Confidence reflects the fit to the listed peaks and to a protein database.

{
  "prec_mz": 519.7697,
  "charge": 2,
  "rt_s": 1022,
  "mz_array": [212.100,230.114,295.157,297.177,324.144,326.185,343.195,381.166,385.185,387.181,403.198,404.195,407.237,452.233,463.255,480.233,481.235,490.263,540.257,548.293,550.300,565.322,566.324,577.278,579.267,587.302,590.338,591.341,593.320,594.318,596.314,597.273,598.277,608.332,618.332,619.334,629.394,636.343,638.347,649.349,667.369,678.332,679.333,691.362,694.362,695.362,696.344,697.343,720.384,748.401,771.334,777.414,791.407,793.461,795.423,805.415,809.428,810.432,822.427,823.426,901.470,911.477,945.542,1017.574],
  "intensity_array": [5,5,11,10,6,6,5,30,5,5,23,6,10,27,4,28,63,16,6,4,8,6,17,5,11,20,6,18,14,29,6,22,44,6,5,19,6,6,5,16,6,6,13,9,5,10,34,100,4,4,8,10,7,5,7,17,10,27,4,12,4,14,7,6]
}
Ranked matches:
#1 GATIVGHWPT | confident
Chemical formula: C48H71N13O13
Theoretical neutral mass: 1037.5294 Da
Bond coverage: 6 of 9
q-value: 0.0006
Peptide ends: one end was not made by the enzyme
Residues whose order the peaks leave open: G1-T3, P9-T10
Annotated peaks:
- b3-H2O, 212.100
- b3, 230.114
- b4, 343.195
- y3-H2O, 385.185
- y3, 403.198
- y4, 540.257
- y5-H2O, 579.267
- y5, 597.273
- b7-H2O, 618.332
- b7, 636.343
- y6-H2O, 678.332
- y6, 696.344
- y7-H2O, 791.407
- y7, 809.428
- b8, 822.427
- b9-H2O, 901.470

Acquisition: The protease used was trypsin. Data acquired on timsTOF Pro.